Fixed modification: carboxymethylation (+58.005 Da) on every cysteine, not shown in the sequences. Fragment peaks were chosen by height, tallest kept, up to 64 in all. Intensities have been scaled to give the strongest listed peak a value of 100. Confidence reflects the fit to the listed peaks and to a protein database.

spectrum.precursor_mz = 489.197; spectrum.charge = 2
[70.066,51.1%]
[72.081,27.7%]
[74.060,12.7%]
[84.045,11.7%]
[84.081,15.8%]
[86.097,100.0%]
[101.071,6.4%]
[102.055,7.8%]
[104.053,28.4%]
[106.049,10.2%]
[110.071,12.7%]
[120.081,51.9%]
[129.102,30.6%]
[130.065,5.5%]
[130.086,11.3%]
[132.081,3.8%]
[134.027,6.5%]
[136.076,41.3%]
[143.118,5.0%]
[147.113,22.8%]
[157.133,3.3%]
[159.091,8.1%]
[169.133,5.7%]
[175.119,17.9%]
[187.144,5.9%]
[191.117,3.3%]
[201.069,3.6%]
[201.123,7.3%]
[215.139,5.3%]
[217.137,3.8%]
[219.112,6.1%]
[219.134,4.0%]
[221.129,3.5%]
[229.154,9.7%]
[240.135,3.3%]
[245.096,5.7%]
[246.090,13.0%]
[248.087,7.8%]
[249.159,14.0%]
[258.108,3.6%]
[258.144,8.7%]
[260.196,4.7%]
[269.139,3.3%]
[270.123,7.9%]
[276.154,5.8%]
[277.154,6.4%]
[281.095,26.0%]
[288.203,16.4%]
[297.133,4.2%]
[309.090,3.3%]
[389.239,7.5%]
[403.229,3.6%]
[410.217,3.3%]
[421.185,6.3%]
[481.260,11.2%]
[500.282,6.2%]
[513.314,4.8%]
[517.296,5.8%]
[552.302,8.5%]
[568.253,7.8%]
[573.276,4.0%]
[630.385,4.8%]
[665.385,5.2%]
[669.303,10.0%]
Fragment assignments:
175.119  y1 +R
421.185  y3 +MD
568.253  y4 +F
669.303  y5 +T
309.090  b2 +CF
134.027  a1
281.095  a2
74.060  imm T
104.053  imm M
120.081  imm F
Peptide: CFTFMDR [95%]
Chemical formula: C42H60N10O13S2
Share of listed intensity explained: 22%
Bond coverage: 4 of 6
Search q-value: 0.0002
Measured neutral mass: 976.379 Da
Stretches of unproven order: C1-F2, M5-D6

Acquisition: The study covers Callithrix jacchus and Mus musculus. Conditions of this sample: health: normal; time: adult; extract: postsynaptic density fraction. The proteins had been digested by trypsin. Fragment spectra were generated by HCD and measured on Q Exactive HF-X.